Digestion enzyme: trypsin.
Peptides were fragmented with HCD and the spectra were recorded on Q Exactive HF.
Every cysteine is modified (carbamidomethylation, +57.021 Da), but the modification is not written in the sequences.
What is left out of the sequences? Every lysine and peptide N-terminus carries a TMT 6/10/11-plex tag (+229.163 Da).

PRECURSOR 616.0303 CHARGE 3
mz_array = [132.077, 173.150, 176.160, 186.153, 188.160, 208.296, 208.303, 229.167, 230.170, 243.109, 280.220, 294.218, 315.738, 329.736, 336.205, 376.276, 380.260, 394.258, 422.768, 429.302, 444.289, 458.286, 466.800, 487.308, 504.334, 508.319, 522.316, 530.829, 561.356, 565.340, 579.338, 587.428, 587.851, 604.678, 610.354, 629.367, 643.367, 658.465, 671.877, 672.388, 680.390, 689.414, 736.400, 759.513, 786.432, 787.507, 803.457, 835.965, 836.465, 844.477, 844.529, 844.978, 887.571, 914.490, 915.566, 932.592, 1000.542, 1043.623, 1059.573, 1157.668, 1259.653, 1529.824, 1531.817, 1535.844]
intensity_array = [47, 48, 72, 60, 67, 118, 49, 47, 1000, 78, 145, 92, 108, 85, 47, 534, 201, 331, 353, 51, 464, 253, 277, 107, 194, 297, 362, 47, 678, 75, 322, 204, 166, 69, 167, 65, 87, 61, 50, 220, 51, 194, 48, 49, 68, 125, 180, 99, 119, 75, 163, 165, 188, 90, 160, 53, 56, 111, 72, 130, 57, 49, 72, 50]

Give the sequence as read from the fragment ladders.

Precursor neutral mass is 1845.069 Da (m/z 616.0303, charge state 3+).

y-ion ladder, read starting at the C-terminus, from H2O plus a proton (19.018):
y1 376.276: +357.258 = K(+229.16)
y2 504.334: +128.058 = Q
y3 561.356: +57.022 = G
y4 689.414: +128.058 = Q
y5 803.457: +114.043 = N
y? 1059.573: +256.116 = a gap consistent with Q + Q
y? 1259.653: +200.080 = a mass that would fit A + E
How far from the last y ion to MH+? 586.42 = K(+229.16) with the terminal +229.16

For the b series, read from the N-terminus and start from a proton (1.007):
b1 587.428: +586.421 = K(+229.16) with the terminal +229.16
b2 658.465: +71.037 = A
b3 787.507: +129.042 = E
b4 844.529: +57.022 = G
b5 915.566: +71.037 = A
b6 1043.623: +128.057 = Q
b7 1157.668: +114.045 = N

Answer: the peptide is KAEGAQNQGQK, with calculated mass 1845.068 Da.

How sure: firm, 99%
Assignments: 376.276 y1, 504.334 y2, 561.356 y3, 689.414 y4, 803.457 y5, 1059.573 y8, 1259.653 y10, 587.428 b1, 294.218 b1^2, 658.465 b2, 329.736 b2^2, 787.507 b3, 394.258 b3^2, 844.529 b4, 422.768 b4^2, 915.566 b5, 458.286 b5^2, 1043.623 b6, 522.316 b6^2, 1157.668 b7, 579.338 b7^2, 643.367 b8^2, 671.877 b9^2, 487.308 y2-NH3, 672.388 y4-NH3, 786.432 y5-NH3, 914.490 y6-NH3, 759.513 a3, 887.571 a5, 610.354 parent-NH3^3, 243.109 QN internal, 230.170 whole tag